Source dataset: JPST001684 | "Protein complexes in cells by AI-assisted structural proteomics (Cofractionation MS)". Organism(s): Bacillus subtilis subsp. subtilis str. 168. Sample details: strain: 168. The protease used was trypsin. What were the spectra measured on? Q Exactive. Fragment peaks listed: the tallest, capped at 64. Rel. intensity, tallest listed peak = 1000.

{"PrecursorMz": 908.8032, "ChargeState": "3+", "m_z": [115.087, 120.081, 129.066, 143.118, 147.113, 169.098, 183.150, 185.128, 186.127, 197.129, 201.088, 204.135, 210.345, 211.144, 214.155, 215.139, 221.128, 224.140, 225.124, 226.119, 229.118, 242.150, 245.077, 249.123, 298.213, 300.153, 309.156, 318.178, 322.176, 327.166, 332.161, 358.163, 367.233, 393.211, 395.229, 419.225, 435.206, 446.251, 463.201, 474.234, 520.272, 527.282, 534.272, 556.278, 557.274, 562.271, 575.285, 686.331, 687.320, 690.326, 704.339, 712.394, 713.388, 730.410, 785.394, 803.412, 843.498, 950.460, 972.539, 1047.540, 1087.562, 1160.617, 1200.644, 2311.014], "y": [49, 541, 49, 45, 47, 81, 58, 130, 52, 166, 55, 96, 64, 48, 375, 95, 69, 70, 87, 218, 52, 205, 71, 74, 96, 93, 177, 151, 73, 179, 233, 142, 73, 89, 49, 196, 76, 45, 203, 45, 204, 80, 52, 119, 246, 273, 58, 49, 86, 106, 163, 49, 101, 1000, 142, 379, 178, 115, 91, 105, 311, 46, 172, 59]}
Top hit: QLPAYMVPQTFTFLDELPLTTNGK [low]; alternatively QLPAYMVPQTFTFLDEIPLTTNGK [low]
These differ only by I and L, which have the same mass.
Observed mass: 2723.388 Da
Annotated peaks (top candidate): 120.081 (Imm-F), 147.113 (y1+), 169.098 (internal PA), 183.150 (internal LP-CO), 197.129 (internal VP), 204.135 (y2+), 211.144 (internal LP), 214.155 (a2+), 215.139 (internal LT), 221.128 (internal TF-CO), 224.140 (b2-H2O+), 225.124 (b2-NH3+), 226.119 (internal PQ), 229.118 (internal LD), 242.150 (b2+), 245.077 (internal DE), 249.123 (internal TF), 309.156 (internal PQT-H2O), 318.178 (y3+), 322.176 (b3-NH3+), 327.166 (internal PQT), 332.161 (internal PAY), 358.163 (internal LDE), 393.211 (b4-NH3+), 419.225 (y4+), 463.201 (internal PAYM), 474.234 (internal PQTF), 520.272 (y5+), 527.282 (internal PLTTN), 556.278 (b5-NH3+), 562.271 (internal PAYMV), 575.285 (internal PQTFT), 686.331 (b6-H2O+), 687.320 (b6-NH3+), 704.339 (b6+), 712.394 (y7-H2O+), 713.388 (y7-NH3+), 730.410 (y7+), 785.394 (b7-H2O+), 803.412 (b7+), 843.498 (y8+), 972.539 (y9+), 1087.562 (y10+), 1200.644 (y11+)